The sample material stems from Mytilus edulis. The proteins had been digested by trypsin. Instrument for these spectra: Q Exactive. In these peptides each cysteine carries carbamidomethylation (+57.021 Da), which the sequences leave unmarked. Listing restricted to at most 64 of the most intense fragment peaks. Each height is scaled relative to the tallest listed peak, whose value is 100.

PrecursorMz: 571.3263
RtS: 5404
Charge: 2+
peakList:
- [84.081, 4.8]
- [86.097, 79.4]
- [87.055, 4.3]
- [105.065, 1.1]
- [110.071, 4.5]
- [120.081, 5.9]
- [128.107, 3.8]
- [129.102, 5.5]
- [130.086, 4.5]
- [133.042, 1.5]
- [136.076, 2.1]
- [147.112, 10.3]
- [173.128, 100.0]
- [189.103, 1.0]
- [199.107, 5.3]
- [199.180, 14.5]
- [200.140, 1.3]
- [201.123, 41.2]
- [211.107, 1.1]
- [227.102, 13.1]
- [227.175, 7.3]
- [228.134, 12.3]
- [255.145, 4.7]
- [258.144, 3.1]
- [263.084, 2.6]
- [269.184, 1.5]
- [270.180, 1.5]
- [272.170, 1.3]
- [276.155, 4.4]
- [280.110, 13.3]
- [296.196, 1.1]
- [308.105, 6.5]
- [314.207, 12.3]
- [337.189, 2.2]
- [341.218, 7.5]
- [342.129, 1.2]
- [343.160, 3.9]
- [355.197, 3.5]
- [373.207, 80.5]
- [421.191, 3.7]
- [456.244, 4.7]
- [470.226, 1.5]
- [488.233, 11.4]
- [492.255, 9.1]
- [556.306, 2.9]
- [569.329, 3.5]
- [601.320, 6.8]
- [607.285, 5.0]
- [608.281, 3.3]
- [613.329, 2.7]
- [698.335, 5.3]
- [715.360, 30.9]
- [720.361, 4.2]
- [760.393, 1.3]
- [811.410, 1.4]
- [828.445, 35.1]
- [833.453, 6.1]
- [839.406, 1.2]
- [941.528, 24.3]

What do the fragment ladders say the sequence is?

For precursor m/z 571.3263 and charge 2+: neutral mass 1140.638 Da.

We read the y series from the C-terminus, starting from water plus a proton (19.018):
y1 147.112: +128.094 = K
y2 276.155: +129.043 = E
y3 373.207: +97.052 = P
y4 488.233: +115.026 = D
y5 601.320: +113.087 = L/I
y6 715.360: +114.040 = N
y7 828.445: +113.085 = L/I
y8 941.528: +113.083 = L/I
From: last y ion; to: whole peptide (MH+); difference: 200.12 = a gap that could be L/I + S, or T + V

Series: b; read from: N-terminus; start: a proton (1.007):
b2 201.123: +200.116 = a gap that could be L/I + S, or T + V
b3 314.207: +113.084 = L/I

These singly charged ions give only part of the sequence: (200.116 Da)LLNLDPEK. Leu and Ile weigh the same, so both are written L.

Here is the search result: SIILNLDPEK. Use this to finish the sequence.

SI accounts for the 200.116 gap (calc. 200.116).
Calculated mass 1140.639 Da; observed 1140.638 Da.

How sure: 99%
Peak assignments:
* 84.081 = K-NH3 immonium
* 86.097 = L/I immonium
* 87.055 = N immonium
* 129.102 = y1-H2O
* 130.086 = y1-NH3
* 147.112 = y1
* 173.128 = a2
* 199.107 = internal PE-CO
* 199.180 = internal II-CO
* 200.140 = internal LN-CO
* 201.123 = b2
* 227.102 = internal PE
* 227.175 = internal II
* 228.134 = internal LN
* 258.144 = y2-H2O
* 276.155 = y2
* 296.196 = b3-H2O
* 314.207 = b3
* 341.218 = internal ILN
* 342.129 = internal DPE
* 343.160 = internal NLD
* 355.197 = y3-H2O
* 373.207 = y3
* 456.244 = internal LNLD
* 470.226 = y4-H2O
* 488.233 = y4
* 601.320 = y5
* 698.335 = y6-NH3
* 715.360 = y6
* 811.410 = y7-NH3
* 828.445 = y7
* 941.528 = y8